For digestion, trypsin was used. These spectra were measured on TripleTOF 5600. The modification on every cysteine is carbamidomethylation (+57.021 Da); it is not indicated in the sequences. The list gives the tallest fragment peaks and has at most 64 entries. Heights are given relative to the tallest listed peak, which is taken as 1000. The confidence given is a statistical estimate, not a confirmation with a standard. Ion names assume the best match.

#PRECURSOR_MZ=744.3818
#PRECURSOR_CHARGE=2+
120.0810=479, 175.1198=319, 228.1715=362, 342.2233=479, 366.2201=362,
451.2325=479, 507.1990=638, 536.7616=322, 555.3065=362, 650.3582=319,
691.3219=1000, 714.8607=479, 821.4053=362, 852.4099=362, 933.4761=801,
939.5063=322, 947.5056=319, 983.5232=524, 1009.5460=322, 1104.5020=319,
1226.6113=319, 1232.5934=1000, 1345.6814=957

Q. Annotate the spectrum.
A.
mz,ion
175.1198,y1
228.1715,a2
507.1990,y4
555.3065,b5
691.3219,y6
1232.5934,y11
1345.6814,y12

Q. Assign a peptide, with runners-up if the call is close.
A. [Dimethyl]-NIGEILELAGCDR - 90%

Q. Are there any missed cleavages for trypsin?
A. No missed cleavages.

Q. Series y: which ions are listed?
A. y1, y4, y6, y11 and y12.